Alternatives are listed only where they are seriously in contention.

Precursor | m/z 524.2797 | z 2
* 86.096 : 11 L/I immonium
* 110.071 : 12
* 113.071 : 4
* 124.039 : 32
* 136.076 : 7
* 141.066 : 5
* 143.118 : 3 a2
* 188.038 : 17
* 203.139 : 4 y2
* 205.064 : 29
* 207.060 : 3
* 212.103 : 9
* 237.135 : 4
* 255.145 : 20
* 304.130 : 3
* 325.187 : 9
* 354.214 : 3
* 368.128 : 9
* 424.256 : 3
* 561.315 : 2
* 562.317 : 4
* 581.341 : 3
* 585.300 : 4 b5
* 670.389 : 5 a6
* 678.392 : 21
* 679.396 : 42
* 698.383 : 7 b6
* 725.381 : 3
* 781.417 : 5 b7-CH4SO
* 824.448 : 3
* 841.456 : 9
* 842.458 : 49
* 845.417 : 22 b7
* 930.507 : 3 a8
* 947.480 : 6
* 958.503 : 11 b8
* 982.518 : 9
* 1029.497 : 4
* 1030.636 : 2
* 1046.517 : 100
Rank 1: GLEREIM(ox)LA
Assignment confidence: 90%
Also possible: none
PTMs: oxidation on M7 | Elemental formula: C44H78N12O15S | Precursor error: +1.7 ppm | Matched intensity: 15% | Cleavages seen: 4 of 8 | Precursor neutral mass: 1046.545 Da | Order not shown by the fragments: G1-E5
Probably mixed in: GM(ox)YPNLVHV [z=2] - 205.064 is b2 | 255.145 is y2 | 354.214 is y3 | 368.128 is b3 | 581.341 is y5 | 678.392 is y6 | 841.456 is y7

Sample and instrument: Sample origin: Homo sapiens. Experimental condition: run type: fraction series; strain: SK-N-MC expressing HLA-A*02:01; material: cells; health: Ewing sarcoma; treatment: untreated; extract: HLA class I peptides (bb7.2 immunoprecipitation); fraction: 3. No protease digestion was performed before the peptides were measured. Instrument: Orbitrap Fusion.